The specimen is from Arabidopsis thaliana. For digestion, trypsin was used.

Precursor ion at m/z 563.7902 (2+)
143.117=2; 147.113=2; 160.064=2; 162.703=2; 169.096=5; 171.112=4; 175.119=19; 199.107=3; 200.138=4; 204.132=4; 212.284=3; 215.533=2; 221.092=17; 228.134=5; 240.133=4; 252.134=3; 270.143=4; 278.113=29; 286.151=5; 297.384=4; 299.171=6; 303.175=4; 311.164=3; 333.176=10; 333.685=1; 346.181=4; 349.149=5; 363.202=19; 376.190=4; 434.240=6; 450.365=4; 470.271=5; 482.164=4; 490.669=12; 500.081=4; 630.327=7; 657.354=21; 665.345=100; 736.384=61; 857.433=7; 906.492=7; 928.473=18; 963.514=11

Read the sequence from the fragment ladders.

A neutral mass of 1125.566 Da follows from the precursor at m/z 563.7902 with charge 2+.

The y ions, taken from the C-terminus, build up from water plus a proton (19.018):
y1 175.119: +156.101 = R
y2 303.175: +128.056 = Q
y(n) 665.345: +362.170 = a stretch that the mass alone does not identify
y(n) 736.384: +71.039 = A
y(n) 906.492: +170.108 = a gap (could be A + V, or G + L/I, in either order)
y(n) 963.514: +57.022 = G
How far from the last y ion to MH+? 163.06 = Y

Stepping through the b ions from the N-terminus, beginning from a proton (1.007):
b2 221.092: +220.085 = a gap (could be G + Y, in either order)
b3 278.113: +57.021 = G
b(n) 630.327: +352.214 = a stretch that the mass alone does not identify

Across the two ladders, b 278.113 to the complement of y 736.384: 113.08 = L/I
Across the two ladders, b 630.327 to the complement of y 665.345: 168.09 = a gap (could be A + P, in either order)
Across the two ladders, b 630.327 to the complement of y 303.175: 194.08 = a gap (could be G + H, in either order)

Result: YGGLA<gap 168.09><gap 194.08>QR, incomplete where a mass is shown. L = Leu or Ile.

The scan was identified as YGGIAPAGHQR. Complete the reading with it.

168.09 Da is PA, whose residues add up to 168.090.
194.08 Da is GH, whose residues add up to 194.080.
Whole peptide: calculated 1125.568 Da, measured 1125.566.

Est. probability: 0.99
Interpreted peaks: internal GI-CO (143.117) | internal AP (169.096) | internal GI (171.112) | y1 (175.119) | b2 (221.092) | internal GGI (228.134) | internal APA (240.133) | b3 (278.113) | y2-NH3 (286.151) | internal GGIA (299.171) | y2 (303.175) | y6++ (333.176) | b7 (630.327) | y6 (665.345) | y7 (736.384) | y9 (906.492) | y10 (963.514)